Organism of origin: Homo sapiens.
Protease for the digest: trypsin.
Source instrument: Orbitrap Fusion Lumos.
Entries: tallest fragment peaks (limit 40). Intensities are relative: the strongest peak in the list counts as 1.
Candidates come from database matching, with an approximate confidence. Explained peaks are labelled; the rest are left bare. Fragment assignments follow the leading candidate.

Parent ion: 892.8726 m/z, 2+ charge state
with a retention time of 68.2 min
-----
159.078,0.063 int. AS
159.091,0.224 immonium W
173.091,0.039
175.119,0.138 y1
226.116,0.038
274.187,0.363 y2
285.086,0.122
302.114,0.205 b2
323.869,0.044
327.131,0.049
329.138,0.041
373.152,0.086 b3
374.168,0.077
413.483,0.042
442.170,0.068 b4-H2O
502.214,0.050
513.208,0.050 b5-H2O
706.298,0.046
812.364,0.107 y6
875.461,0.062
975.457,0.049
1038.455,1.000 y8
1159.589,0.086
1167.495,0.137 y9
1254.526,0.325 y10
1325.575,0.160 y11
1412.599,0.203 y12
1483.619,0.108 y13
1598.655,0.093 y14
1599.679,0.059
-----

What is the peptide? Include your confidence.
WDASASEPEYMEDVR
Assignment confidence: 0.99

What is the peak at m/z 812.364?
The peak at m/z 812.364 belongs to y6, i.e. the last 6 residues (YMEDVR), charge 1+.

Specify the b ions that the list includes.
b2 and b3.

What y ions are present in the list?
y1, y2, y6, y8, y9, y10, y11, y12, y13 and y14.

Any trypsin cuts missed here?
No missed cleavages.